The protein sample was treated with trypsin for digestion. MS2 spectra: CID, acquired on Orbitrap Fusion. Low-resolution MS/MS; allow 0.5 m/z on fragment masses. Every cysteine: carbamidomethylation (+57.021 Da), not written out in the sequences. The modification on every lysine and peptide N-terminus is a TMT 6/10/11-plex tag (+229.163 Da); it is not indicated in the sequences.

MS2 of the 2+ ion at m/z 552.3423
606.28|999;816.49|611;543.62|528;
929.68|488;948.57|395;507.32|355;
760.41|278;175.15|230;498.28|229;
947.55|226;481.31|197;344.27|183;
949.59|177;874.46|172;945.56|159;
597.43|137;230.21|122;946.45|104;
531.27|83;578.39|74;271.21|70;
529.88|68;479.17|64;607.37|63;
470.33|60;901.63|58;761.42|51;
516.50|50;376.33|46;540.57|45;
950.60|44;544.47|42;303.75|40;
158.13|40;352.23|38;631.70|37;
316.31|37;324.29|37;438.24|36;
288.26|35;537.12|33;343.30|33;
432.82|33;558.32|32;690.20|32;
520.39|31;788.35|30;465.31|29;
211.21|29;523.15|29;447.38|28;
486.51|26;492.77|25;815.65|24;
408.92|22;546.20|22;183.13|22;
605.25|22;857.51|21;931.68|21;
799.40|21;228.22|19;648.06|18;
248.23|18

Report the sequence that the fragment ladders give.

Precursor (2+) at m/z 552.3423: neutral mass 1102.670 Da.

y ions in order from the C-terminus, measured from water plus a proton (19.018):
y1 175.15: +156.13 = R
y2 288.26: +113.11 = L/I
y4 498.28: +210.02 = tentatively L/I + P, order unknown
y5 597.43: +99.15 = V
y6 760.41: +162.98 = Y
Last y ion to MH+: 343.27 = N with the terminal +229.16

b ladder, read from the N-terminal end, beginning with a proton (1.007):
b1 344.27: +343.26 = N with the terminal +229.16
b2 507.32: +163.05 = Y
b3 606.28: +98.96 = V
b5 816.49: +210.21 = tentatively L/I + P, order unknown
b6 929.68: +113.19 = L/I
Subtracting water and the last b ion from MH+: 155.99 = R

Partial sequence: NYV{210.21}LR. Mass does not tell L from I, so L stands for either.

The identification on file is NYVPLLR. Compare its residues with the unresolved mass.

The gap of 210.21 is PL, calculated 210.137.
Peptide mass: 1102.670 Da (calculated).

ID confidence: 99%
Matched peaks:
606.28,b3
816.49,b5
543.62,prec-H2O++
929.68,b6
507.32,b2
760.41,y6
175.15,y1
498.28,y4
481.31,y4-NH3
344.27,b1
597.43,y5
578.39,a3
271.21,y2-NH3
607.37,b3 13C
901.63,a6
761.42,y6 13C
158.13,y1-NH3
316.31,a1
288.26,y2
799.40,b5-NH3